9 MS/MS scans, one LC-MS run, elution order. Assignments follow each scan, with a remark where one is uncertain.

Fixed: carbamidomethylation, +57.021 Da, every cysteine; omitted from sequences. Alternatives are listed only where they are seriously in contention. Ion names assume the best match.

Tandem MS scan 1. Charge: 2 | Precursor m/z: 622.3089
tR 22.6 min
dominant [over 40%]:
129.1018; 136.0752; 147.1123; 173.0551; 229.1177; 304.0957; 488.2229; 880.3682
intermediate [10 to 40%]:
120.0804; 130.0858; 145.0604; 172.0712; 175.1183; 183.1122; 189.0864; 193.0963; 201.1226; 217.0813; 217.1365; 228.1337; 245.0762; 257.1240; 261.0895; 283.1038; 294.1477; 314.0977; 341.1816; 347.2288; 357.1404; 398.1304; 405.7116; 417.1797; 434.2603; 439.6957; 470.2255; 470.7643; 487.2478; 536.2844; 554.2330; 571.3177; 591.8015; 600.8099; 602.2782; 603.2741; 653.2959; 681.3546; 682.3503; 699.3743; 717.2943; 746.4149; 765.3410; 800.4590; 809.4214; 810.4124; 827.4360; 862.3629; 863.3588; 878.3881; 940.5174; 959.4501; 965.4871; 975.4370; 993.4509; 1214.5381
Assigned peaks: nothing assigned
Proposed peptide: no confident match

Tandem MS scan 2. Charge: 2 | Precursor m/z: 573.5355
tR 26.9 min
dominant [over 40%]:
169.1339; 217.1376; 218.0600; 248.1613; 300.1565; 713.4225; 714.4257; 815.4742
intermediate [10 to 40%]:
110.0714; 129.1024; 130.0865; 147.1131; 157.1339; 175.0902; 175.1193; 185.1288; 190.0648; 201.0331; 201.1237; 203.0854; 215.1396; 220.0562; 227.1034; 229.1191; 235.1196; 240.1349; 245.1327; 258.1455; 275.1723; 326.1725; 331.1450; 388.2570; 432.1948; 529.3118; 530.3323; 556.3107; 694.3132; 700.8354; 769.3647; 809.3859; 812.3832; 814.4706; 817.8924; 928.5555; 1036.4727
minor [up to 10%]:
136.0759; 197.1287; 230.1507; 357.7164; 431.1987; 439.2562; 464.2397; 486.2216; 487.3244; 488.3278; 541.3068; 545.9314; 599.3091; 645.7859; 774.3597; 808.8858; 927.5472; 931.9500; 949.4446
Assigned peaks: nothing assigned
Proposed peptide: unknown

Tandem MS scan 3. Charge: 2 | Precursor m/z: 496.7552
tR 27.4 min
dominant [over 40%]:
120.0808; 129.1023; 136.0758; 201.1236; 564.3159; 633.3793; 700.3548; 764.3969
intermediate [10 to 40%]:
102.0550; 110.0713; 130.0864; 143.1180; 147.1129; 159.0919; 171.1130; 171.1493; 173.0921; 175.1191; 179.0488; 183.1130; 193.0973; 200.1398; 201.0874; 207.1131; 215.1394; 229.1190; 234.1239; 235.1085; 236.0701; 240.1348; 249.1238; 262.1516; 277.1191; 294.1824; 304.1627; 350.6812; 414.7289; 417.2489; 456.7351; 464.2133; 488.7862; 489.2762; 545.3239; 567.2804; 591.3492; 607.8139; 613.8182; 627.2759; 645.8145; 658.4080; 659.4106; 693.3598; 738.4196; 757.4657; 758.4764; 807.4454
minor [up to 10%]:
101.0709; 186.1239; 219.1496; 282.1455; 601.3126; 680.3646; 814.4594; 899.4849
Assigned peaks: 175.1191 [y_1 +R], 304.1627 [y_2 +E], 417.2489 [y_3 +I], 564.3159 [y_4 +F], 693.3598 [y_5 +E], 764.3969 [y_6 +A], 229.1190 [b_2 +EV], 282.1455 [b_3-H2O], 102.0550 [a_1], 201.1236 [a_2], 120.0808 [immonium F]
Proposed peptide: EVAEFIER 0.95
Backbone bonds with an ion: 6 of 7

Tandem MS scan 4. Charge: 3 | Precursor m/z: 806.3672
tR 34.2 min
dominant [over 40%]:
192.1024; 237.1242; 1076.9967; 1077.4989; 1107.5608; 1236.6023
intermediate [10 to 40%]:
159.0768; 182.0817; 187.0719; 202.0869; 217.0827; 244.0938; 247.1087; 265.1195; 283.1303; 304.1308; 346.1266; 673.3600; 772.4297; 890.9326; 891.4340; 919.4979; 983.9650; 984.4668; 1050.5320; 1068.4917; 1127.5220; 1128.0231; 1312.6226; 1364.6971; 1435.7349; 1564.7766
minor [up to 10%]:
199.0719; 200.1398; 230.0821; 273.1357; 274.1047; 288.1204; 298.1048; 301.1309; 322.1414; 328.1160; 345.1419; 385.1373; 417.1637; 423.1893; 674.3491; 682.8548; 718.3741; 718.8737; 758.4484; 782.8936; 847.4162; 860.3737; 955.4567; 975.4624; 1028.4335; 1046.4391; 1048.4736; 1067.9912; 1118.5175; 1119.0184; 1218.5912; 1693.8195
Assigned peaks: nothing assigned
Proposed peptide: no confident match

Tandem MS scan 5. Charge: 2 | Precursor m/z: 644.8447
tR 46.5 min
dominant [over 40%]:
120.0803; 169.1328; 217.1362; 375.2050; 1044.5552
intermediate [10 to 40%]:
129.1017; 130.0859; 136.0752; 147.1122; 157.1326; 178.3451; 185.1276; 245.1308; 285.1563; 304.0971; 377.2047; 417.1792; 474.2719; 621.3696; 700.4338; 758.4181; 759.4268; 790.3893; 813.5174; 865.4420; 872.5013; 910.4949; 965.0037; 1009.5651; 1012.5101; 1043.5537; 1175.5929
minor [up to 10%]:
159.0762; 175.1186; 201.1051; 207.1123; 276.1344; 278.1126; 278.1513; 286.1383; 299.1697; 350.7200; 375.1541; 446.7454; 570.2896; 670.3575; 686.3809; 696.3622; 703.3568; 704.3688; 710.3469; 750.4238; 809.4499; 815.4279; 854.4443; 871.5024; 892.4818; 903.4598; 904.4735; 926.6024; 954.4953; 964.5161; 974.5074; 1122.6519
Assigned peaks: nothing assigned
Proposed peptide: no reliable match
Several fragments fit a peptide of similar m/z: LMGDLGQVVPMK (2+, m/z 644.34): 147.1122 [y_1], 245.1308 [b_2], 278.1513 [y_2], 375.2050 [y_3], 417.1792 [b_4], 474.2719 [y_4], 758.4181 [y_7], 871.5024 [y_8], 1043.5537 [y_10]

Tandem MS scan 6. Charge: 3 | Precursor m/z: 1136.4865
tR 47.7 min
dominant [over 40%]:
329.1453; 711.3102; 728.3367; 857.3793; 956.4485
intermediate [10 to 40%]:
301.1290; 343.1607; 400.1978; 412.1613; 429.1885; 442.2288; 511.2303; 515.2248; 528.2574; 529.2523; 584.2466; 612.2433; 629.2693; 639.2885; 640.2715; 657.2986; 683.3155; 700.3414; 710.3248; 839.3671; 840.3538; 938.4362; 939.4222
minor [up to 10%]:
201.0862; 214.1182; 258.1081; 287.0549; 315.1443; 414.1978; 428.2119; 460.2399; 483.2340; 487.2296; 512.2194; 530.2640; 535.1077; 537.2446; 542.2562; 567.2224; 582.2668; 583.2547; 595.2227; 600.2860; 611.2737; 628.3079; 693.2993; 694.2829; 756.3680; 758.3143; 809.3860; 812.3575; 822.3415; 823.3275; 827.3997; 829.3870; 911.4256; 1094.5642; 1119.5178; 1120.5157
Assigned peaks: nothing assigned
Proposed peptide: no peptide assigned

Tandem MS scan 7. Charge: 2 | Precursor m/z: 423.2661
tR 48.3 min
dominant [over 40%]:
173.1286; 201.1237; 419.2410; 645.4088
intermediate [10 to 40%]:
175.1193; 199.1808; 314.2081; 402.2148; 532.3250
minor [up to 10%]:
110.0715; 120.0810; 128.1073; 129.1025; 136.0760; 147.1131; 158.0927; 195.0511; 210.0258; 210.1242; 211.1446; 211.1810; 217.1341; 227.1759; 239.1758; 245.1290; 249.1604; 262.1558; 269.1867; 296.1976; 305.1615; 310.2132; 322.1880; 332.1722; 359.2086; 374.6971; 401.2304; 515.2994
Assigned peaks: 175.1193 [y_1 +R], 322.1880 [y_2 +F], 419.2410 [y_3 +P], 532.3250 [y_4 +I], 645.4088 [y_5 +L], 201.1237 [b_2 +SL], 314.2081 [b_3 +L], 158.0927 [y_1-NH3], 305.1615 [y_2-NH3], 401.2304 [y_3-H2O], 402.2148 [y_3-NH3], 515.2994 [y_4-NH3], 296.1976 [b_3-H2O], 173.1286 [a_2], 199.1808 [int. LL-CO], 211.1446 [int. IP], 217.1341 [int. PF-CO], 227.1759 [int. LL], 245.1290 [int. PF], 120.0810 [immonium F]
Proposed peptide: SLLIPFR 0.85
Backbone bonds with an ion: 5 of 6

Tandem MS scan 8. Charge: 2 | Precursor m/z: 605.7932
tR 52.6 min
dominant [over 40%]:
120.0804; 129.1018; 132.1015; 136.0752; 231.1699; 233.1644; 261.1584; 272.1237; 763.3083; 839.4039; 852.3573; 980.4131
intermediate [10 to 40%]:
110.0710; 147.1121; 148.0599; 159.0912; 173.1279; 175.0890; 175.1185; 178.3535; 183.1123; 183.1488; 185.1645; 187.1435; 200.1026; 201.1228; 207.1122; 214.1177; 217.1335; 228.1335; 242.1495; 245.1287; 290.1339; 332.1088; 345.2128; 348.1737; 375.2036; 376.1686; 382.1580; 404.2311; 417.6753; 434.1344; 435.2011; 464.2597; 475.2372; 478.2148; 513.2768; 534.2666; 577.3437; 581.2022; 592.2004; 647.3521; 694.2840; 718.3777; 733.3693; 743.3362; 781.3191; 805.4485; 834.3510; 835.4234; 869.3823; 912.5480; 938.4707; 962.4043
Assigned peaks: nothing assigned
Proposed peptide: no confident match

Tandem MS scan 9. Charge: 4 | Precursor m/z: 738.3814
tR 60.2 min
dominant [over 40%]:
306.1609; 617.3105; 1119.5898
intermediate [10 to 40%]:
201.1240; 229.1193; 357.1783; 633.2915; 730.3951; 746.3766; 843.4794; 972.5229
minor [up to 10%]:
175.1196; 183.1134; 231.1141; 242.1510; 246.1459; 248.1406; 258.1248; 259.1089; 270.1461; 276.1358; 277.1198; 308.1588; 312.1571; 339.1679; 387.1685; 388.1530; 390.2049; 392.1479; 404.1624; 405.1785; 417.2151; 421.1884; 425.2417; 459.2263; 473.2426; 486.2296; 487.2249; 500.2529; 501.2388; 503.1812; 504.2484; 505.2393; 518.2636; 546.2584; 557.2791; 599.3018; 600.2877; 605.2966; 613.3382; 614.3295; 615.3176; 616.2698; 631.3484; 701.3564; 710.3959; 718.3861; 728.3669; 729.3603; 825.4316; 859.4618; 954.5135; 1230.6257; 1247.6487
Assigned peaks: nothing assigned
Proposed peptide: no reliable match

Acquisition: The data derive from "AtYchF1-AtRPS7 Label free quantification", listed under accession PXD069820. Sampled organism(s): Arabidopsis thaliana. Sample details: material: whole seedlings; time: 11 days old. Cleaved with trypsin. Run on Orbitrap Fusion Lumos, fragmented with HCD.